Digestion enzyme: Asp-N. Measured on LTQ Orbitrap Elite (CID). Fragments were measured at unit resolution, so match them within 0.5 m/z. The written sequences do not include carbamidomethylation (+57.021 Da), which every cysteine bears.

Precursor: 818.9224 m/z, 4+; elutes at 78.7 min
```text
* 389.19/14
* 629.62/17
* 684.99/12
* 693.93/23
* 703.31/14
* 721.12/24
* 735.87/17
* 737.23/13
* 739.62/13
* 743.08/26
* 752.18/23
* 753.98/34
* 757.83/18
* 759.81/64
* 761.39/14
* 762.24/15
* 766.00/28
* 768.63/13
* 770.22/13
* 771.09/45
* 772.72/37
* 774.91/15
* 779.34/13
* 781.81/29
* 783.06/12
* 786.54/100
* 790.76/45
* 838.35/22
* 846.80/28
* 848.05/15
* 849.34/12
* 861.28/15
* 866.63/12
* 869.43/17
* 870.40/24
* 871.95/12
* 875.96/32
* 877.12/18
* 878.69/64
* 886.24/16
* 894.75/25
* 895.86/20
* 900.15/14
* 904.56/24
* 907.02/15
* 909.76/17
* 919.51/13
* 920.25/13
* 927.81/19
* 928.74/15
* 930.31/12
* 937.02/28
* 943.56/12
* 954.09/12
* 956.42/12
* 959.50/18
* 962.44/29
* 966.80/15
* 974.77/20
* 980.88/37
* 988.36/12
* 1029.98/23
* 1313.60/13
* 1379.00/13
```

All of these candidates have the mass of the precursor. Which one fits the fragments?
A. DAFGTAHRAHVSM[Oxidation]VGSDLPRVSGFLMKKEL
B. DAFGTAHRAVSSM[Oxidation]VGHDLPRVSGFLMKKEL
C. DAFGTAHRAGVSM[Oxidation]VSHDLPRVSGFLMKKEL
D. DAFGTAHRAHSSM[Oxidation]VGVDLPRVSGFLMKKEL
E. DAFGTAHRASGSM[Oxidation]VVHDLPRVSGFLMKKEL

D fits best.

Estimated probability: 98%
Identified fragments: 389.19: y(3)+ | 761.39: y(6)+ | 759.81: y(13)++ | 866.63: y(15)++ | 737.23: y(20)+++ | 980.88: y(27)+++ | 743.08: b(14)++ | 771.09: b(15)++ | 878.69: b(17)++ | 1313.60: b(25)++ | 875.96: b(25)+++ | 1379.00: b(26)++ | 962.44: b(27)+++ | 838.35: b(8)-H2O+ or b(24)+++